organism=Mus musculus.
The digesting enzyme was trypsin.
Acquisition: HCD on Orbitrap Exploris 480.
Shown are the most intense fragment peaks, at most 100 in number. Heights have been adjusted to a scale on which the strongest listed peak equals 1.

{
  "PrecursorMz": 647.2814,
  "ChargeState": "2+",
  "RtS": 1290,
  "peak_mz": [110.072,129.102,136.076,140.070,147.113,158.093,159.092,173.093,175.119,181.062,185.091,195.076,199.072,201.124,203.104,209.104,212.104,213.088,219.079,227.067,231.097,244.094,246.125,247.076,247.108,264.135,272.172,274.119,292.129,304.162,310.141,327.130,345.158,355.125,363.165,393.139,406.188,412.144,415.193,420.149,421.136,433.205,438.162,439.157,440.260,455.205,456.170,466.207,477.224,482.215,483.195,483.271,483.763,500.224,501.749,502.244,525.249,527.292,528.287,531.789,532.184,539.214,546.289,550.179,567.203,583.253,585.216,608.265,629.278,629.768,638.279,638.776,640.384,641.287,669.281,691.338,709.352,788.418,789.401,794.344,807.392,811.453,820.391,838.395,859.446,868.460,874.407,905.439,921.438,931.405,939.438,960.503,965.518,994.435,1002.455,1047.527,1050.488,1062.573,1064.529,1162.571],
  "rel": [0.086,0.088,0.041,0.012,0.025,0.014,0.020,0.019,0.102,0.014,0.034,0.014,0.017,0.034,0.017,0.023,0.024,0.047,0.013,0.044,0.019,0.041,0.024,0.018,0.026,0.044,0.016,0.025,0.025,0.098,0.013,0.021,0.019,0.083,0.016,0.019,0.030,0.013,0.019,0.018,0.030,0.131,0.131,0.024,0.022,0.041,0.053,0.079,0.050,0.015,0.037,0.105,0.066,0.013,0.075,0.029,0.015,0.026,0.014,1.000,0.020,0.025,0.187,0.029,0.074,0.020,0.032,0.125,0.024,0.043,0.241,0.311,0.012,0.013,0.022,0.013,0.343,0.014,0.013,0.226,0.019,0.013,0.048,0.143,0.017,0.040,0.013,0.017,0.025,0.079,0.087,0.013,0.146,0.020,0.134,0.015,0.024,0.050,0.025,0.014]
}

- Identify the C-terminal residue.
  R = arginine.

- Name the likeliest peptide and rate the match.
  #1 QYAHWMAAC(+57.02)R	0.90

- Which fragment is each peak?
  110.072 = imm(H), 136.076 = imm(Y), 158.093 = y1-NH3, 159.092 = imm(W), 175.119 = y1, 264.135 = a2, 274.119 = b2-H2O, 292.129 = b2, 345.158 = b3-H2O, 363.165 = b3, 406.188 = y3, 466.207 = y7++, 477.224 = y4, 482.215 = b4-H2O, 483.195 = b4-NH3, 500.224 = b4, 583.253 = y9++, 608.265 = y5, 638.279 = p-H2O++, 638.776 = p-NH3++, 669.281 = b5-NH3, 794.344 = y6, 931.405 = y7, 1002.455 = y8
Probable second peptide in the scan: ETPPGGNLSPAPR, 2+, precursor 646.84. Ions: 231.097 = b2, 272.172 = y2, 440.260 = y4, 527.292 = y5, 868.460 = y9, 965.518 = y10, 1062.573 = y11